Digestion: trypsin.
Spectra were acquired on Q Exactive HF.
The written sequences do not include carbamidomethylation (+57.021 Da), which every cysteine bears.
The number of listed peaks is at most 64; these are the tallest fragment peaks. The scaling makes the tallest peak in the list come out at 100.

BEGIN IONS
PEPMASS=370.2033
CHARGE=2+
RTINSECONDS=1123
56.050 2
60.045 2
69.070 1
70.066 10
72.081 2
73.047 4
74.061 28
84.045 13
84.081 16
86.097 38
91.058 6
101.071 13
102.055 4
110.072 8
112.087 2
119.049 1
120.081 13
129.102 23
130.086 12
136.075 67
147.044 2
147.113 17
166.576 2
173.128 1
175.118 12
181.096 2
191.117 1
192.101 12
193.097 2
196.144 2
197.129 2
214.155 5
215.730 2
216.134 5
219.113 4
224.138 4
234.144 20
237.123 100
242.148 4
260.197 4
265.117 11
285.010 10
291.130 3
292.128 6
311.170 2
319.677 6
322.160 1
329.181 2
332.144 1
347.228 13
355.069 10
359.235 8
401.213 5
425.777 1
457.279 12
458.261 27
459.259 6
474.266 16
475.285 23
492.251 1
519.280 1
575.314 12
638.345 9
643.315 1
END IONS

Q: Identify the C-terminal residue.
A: Lysine, K.

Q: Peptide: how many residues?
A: It contains 7 residues.

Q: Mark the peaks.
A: y1+ +K at 147.113, y5+ at 475.285, y6+ +Y at 638.345, y6++ at 319.677, b2+ +TY at 265.117, b5+ +GLG at 492.251, y1-H2O+ at 129.102, y1-NH3+ at 130.086, y5-H2O+ at 457.279, y5-NH3+ at 458.261, y6-NH3++ at 311.170, a1+ at 74.061, a2+ at 237.123, int GLGT at 329.181, imm(K-NH3) at 84.081, imm(L/I) at 86.097, imm(Y) at 136.075

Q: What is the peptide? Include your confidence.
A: {"TYGLGTK": 0.85}

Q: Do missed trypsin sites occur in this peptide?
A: No missed cleavages.